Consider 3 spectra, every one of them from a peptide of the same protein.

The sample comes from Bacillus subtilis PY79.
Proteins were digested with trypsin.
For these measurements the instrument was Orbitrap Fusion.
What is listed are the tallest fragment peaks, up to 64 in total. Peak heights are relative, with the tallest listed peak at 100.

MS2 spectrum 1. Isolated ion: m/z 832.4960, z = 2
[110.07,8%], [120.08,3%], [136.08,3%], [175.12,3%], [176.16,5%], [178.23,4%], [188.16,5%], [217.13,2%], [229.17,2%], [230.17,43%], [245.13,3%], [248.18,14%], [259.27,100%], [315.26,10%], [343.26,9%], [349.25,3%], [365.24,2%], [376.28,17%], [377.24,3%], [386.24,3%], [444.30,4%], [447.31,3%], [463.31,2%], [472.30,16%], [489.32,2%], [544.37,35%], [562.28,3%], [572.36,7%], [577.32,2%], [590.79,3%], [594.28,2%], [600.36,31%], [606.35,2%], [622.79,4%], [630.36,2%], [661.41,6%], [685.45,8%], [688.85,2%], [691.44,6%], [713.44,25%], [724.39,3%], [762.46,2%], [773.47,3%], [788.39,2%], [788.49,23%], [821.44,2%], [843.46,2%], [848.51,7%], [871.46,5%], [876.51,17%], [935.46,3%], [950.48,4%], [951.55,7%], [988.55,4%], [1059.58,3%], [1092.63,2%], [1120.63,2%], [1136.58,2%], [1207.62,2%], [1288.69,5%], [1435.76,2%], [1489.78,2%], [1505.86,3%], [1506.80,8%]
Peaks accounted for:
ion	m/z
y1 +K(+229.16)	376.28
y2 +A	447.31
y3 +P	544.37
y4 +F	691.44
y5 +P	788.49
y6 +Y	951.55
b1 +(+229.16)-I	343.26
b2 +E	472.30
b3 +Q	600.36
b4 +L	713.44
b5 +Y	876.51
b7 +PF	1120.63
a1	315.26
a2	444.30
a3	572.36
a4	685.45
a5	848.51
a7	1092.63
internal PF-CO	217.13
internal PF	245.13
imm(F)	120.08
imm(Y)	136.08
cleaved tag	230.17
Sequence: (+229.16)-IEQLYPFPAK(+229.16)
Assignment confidence: 99%
Probable co-eluting peptide: (+229.16)-YM(+15.99)TFFHDGLTIYTPTSK(+229.16) (3+, m/z 832.77): y2 463.31, y4 661.41, y5 762.46, b4 788.39, b5 935.46

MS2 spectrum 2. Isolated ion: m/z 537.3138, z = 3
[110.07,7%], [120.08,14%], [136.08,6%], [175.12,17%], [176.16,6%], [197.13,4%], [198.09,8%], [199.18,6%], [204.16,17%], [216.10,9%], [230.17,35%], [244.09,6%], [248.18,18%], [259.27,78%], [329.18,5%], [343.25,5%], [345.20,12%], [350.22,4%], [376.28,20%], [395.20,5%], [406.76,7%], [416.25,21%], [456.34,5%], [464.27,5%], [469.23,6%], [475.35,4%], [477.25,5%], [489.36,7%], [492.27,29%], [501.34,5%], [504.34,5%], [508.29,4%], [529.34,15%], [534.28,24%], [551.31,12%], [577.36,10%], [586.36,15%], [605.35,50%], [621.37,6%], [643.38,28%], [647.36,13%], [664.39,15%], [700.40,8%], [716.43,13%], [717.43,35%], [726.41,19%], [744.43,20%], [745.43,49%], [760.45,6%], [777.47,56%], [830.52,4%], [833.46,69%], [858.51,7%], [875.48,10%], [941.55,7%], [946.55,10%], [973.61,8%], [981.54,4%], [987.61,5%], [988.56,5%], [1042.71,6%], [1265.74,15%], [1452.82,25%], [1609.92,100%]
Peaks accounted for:
ion	m/z
y1 +R	175.12
y4 +GYR	551.31
y5 +I	664.39
y6 +L	777.47
y10	1265.74
b1 +(+229.16)-D	345.20
b2 +F	492.27
b3 +L	605.35
b5 +ID	833.46
b6 +L	946.55
y4-NH3	534.28
y5-NH3	647.36
y6-NH3	760.45
y7-NH3	875.48
y8-NH3	988.56
a2	464.27
a3	577.36
imm(F)	120.08
imm(Y)	136.08
cleaved tag	230.17
Sequence: (+229.16)-DFLIDLIGYRR
Assignment confidence: 99%

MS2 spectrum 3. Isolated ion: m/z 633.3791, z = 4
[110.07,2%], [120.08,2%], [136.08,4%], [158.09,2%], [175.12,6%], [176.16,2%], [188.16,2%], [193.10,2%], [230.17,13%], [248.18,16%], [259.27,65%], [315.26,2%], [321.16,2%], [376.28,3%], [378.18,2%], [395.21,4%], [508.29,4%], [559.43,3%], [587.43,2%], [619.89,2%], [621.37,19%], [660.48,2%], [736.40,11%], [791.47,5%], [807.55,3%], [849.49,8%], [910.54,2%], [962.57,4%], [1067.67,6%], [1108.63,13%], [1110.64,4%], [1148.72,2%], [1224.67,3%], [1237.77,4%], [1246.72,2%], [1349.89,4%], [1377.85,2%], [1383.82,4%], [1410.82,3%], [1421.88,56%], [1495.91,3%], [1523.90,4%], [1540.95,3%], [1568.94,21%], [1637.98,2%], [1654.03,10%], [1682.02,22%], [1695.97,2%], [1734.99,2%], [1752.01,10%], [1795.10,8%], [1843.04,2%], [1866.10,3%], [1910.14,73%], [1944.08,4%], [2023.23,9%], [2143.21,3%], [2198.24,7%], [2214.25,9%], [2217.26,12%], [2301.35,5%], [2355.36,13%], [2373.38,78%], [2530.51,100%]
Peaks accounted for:
ion	m/z
y1 +R	175.12
y3 +GY	395.21
y4 +I	508.29
y5 +L	621.37
y6 +D	736.40
y7 +I	849.49
y8 +L	962.57
y10 +DF	1224.67
y11^2 +K(+229.16)	791.47
y12 +N	1695.97
y13 +F	1843.04
y14 +T	1944.08
b1 +(+229.16)-K(+229.16)	587.43
b6	1421.88
b7 +F	1568.94
b8 +L	1682.02
b9 +I	1795.10
b10 +D	1910.14
b11 +L	2023.23
y1-NH3	158.09
y2-NH3	321.16
y3-NH3	378.18
a1	559.43
a2	660.48
a3	807.55
a7	1540.95
a8	1654.03
p	2530.51
imm(F)	120.08
imm(Y)	136.08
cleaved tag	230.17
Sequence: (+229.16)-K(+229.16)TFNK(+229.16)DFLIDLIGYR
Assignment confidence: 99%

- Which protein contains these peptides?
  2-oxoglutarate dehydrogenase E1 component (odhA, P23129).

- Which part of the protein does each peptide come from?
  KTFNKDFLIDLIGYR (447-461), DFLIDLIGYRR (452-462), IEQLYPFPAK (855-864).

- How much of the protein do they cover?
  26 of 944 residues; coverage 3%.